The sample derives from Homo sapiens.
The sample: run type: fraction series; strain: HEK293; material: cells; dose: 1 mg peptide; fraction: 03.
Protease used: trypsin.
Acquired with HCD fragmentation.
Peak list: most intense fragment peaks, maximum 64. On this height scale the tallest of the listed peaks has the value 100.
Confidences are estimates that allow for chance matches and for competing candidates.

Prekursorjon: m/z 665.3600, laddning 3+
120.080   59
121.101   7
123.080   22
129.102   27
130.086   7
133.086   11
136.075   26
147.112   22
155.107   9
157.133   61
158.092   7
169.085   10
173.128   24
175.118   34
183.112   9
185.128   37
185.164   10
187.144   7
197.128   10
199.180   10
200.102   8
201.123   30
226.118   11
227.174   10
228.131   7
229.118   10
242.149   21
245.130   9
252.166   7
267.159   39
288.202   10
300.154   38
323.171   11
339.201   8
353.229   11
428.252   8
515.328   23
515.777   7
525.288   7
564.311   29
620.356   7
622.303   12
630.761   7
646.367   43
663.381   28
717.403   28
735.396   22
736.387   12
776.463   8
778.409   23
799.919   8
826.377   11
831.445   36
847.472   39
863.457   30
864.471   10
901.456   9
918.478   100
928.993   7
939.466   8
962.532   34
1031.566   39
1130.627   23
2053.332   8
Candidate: ALDPPQLQVISNAMNLLR selected as M+1 (prob. 90%)
PTMs: none
Matched intensity: 66%
Bond coverage: 12 of 17
Protein match: ATP-dependent RNA helicase DHX29 (DHX29, Q7Z478)
Location: 1037-1054
Protein's organism: Homo sapiens
Order not fixed by the main ion series: A1-L2, P4-L7, N15-L16
Identified fragments:
ion	m/z
a2	157.133
y1-NH3	158.092
internal IS-CO	173.128
y1	175.118
internal IS-H2O	183.112
b2	185.128
internal LL-CO	199.180
internal IS	201.123
internal PQ	226.118
internal LL	227.174
internal QV	228.131
internal LD	229.118
internal QL	242.149
y2	288.202
b3	300.154
internal PPQ	323.171
internal PQL	339.201
internal QVIS	428.252
y4	515.328
internal PPQLQ	564.311
y5	646.367
internal PPQLQV	663.381
y6	717.403
b7	735.396
y7	831.445
y15(2+)	847.472
b8	863.457
y8-NH3	901.456
y8	918.478
b9	962.532
y9	1031.566
y10	1130.627